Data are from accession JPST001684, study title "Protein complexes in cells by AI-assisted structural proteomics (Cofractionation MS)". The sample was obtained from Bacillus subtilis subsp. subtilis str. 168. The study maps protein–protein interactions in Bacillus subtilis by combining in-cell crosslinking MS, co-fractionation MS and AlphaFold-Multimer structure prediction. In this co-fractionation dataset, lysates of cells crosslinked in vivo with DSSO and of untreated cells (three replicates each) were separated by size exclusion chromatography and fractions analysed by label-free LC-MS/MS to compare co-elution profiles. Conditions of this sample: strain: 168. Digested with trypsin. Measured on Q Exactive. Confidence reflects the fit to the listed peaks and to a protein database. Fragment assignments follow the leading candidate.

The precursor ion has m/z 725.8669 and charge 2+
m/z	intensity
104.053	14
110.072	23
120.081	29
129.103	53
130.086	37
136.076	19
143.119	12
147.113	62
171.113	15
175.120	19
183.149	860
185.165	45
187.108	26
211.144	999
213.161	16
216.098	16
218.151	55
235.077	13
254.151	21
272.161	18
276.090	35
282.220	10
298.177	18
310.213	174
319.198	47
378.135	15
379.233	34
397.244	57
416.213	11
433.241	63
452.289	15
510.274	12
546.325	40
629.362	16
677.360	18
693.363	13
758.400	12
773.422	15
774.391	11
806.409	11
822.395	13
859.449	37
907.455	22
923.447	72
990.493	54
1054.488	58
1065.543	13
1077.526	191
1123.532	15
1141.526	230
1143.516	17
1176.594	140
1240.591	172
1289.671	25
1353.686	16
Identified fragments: 211.144 b2; 183.149 a2; 1141.526 y10; 1077.526 y10-CH4SO; 310.213 b3; 1240.591 y11; 1176.594 y11-CH4SO; 923.447 y8; 433.241 y4; 147.113 y1; 1054.488 y9; 397.244 b4; 218.151 y2; 990.493 y9-CH4SO; 129.103 y1-H2O; 319.198 y3; 185.165 LV-CO internal; 546.325 y5; 859.449 y8-CH4SO; 130.086 y1-NH3; 379.233 b4-H2O; 187.108 VS internal; 1289.671 y12-CH4SO; 629.362 y6-CH4SO; 1353.686 y12; 216.098 NT internal; 213.161 LV internal; 378.135 TEM(ox) internal; 104.053 imm(M); 693.363 y6; 822.395 y7; 510.274 b5-H2O; 416.213 y4-NH3; 282.220 a3
Top hit: PLVSMTEM(ox)LNTAK
Probability correct: 90%
Not ruled out: PLVSM(ox)TEMLNTAK, probability 5%
Mods: oxidation on M8
Molecular formula: C61H107N15O21S2
Share of listed intensity explained: 91%
Cleavages seen: 12 of 12
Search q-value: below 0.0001
From protein: Probable fructose-bisphosphate aldolase (fbaA, P13243)
Taxon: Bacillus subtilis